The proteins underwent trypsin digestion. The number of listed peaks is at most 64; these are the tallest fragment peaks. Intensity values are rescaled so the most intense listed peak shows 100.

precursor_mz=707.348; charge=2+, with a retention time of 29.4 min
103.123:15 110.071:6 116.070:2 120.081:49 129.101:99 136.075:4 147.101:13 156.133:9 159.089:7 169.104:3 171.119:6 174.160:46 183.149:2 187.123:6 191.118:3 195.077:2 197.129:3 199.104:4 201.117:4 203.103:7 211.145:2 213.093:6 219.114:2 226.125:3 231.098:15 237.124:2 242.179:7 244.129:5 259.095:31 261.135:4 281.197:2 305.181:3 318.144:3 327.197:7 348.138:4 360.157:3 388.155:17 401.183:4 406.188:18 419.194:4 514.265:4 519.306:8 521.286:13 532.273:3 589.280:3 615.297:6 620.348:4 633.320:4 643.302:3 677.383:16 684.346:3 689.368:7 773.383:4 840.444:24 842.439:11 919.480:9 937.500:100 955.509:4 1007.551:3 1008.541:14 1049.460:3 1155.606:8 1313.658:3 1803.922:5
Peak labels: 305.181 is y3 +SAK; 519.306 is y5 +IT; 677.383 is y7 +GT; 840.444 is y8 +Y; 937.500 is y9 +P; 1008.541 is y10 +A; 1155.606 is y11 +F; 259.095 is b2 +EE; 129.101 is y1-18; 919.480 is y9-18; 388.155 is b3-18; 231.098 is a2; 191.118 is int FA-28; 219.114 is int FA; 318.144 is int PYG; 419.194 is int PYGT; 532.273 is int PYGTI; 633.320 is int PYGTIT; 120.081 is imm(F); 136.075 is imm(Y)
Peptide candidates:
- EEFAPYGTITSAK: 99%
Modified residues: none; Chemical formula: C64H96N14O22; Theoretical neutral mass: 1412.6824 Da; Share of listed intensity explained: 60%; Backbone bonds with an ion: 7 of 12; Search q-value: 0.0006; Precursor neutral mass: 1412.681 Da; Order not fixed by the main ion series: G7-T8, I9-T10, S11-K13